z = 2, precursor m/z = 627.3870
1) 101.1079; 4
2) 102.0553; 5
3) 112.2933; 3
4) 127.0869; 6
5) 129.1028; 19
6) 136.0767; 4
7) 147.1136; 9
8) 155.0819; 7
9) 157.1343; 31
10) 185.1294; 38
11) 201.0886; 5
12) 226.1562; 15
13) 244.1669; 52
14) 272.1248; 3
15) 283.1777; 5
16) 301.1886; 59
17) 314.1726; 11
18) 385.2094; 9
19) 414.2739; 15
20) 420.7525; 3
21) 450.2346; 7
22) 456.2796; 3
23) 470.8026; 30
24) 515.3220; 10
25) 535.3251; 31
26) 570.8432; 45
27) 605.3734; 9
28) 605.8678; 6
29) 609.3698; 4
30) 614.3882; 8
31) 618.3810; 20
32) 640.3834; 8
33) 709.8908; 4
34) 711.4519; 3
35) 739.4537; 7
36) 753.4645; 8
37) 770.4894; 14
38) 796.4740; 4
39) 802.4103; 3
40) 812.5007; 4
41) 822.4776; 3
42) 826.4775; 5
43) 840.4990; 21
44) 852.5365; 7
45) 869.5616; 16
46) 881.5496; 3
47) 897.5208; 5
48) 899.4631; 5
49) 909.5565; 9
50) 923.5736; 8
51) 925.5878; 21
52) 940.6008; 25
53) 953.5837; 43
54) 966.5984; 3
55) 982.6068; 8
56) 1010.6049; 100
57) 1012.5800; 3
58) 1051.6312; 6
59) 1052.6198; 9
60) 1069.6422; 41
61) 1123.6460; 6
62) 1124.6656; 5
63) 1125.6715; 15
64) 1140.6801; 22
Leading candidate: ALELILSRNPK
Est. probability: 50%
Next best: LAELILSRNPK (confidence 35%)
Two adjacent residues could be the other way round.
Measured neutral mass: 1252.759 Da
Annotated peaks for the leading candidate: 147.1136 -> y(1), 244.1669 -> y(2), 940.6008 -> y(8), 470.8026 -> y(8)^2, 1069.6422 -> y(9), 535.3251 -> y(9)^2, 185.1294 -> b(2), 314.1726 -> b(3), 1010.6049 -> b(9), 129.1028 -> y(1)-H2O, 226.1562 -> y(2)-H2O, 923.5736 -> y(8)-NH3, 1051.6312 -> y(9)-H2O, 1052.6198 -> y(9)-NH3, 157.1343 -> a(2), 982.6068 -> a(9), 618.3810 -> precursor-H2O^2, 101.1079 -> K immonium, 102.0553 -> E immonium

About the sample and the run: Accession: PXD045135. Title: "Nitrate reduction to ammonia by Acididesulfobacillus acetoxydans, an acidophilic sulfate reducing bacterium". In terms of species, the sample is from Acididesulfobacillus acetoxydans. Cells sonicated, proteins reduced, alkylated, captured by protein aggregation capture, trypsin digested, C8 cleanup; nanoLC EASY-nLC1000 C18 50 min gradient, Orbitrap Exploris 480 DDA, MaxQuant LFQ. Sample conditions: strain: DSM 29876; material: cells; medium: anoxic basal medium with glycerol and yeast extract; time: mid-exponential phase; treatment: sulfate as electron acceptor (20 mM sulfate). Protein cleavage by trypsin. Mass spectrometer: Orbitrap Exploris 480. Fragmentation method: HCD.